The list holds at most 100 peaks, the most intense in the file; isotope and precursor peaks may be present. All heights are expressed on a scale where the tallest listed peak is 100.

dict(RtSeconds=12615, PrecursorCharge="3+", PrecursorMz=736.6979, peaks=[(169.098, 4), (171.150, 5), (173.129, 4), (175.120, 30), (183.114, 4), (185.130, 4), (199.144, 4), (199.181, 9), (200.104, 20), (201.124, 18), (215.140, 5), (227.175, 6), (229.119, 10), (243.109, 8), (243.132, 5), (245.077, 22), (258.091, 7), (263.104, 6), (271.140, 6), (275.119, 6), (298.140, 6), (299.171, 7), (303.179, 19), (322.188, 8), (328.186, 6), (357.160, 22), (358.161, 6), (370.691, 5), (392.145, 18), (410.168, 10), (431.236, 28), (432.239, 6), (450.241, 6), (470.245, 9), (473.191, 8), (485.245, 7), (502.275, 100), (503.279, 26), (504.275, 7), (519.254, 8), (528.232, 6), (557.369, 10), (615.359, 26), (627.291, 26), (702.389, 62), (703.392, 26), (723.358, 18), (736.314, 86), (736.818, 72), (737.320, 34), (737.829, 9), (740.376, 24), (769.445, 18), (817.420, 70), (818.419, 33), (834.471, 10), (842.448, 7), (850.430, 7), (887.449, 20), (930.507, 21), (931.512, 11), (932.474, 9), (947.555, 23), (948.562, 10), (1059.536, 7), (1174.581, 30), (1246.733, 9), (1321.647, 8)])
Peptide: QAAPC[+57.0215]VLFFDELDSIAQQR
How sure: 99%
Formula: C97H150N26O31S
Error: +1.7 ppm
Intensity explained: 65%
Cleavages seen: 16 of 18
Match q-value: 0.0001
Neutral mass: 2207.072 Da
Order not fixed by the main ion series: Q1-A2, P4-C5
What each peak is:
169.098	AP internal
173.129	SI-CO internal
175.120	y1
183.114	SI-H2O internal
185.130	IA internal
200.104	b2
201.124	SI internal
229.119	LD internal
243.132	y4-NH3++
245.077	DE internal
258.091	PC[+57.0215] internal
263.104	FD internal
271.140	b3
303.179	y2
357.160	PC[+57.0215]V internal
358.161	DEL internal
392.145	FDE internal
431.236	y3
432.239	y3 M+1
470.245	PC[+57.0215]VL internal
473.191	DELD internal
485.245	y4-NH3
502.275	y4
503.279	y4 M+1
528.232	b5
615.359	y5
627.291	b6
702.389	y6
703.392	y6 M+1
723.358	b7-NH3
740.376	b7
817.420	y7
818.419	y7 M+1
887.449	b8
930.507	y8
931.512	y8 M+1
1059.536	y9
1174.581	y10
1321.647	y11

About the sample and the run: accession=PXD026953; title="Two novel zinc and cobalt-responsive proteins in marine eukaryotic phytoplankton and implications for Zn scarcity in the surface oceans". The study asks how marine diatoms respond at the proteome level to scarce zinc and cobalt, and identifies two Zn/Co responsive proteins (ZCRP-A and ZCRP-B). In this dataset, Thalassiosira pseudonana cultures grown with added zinc (no cobalt) or with a range of added cobalt (no zinc) were analysed by label-free global proteomics. Conditions of this sample: organism: Thalassiosira pseudonana; strain: CCMP1335; material: whole cells; treatment: zinc added (no cobalt); time: log phase; medium: EDTA-buffered trace metal seawater medium. Peptides were produced with trypsin as the protease. Acquired on Q Exactive.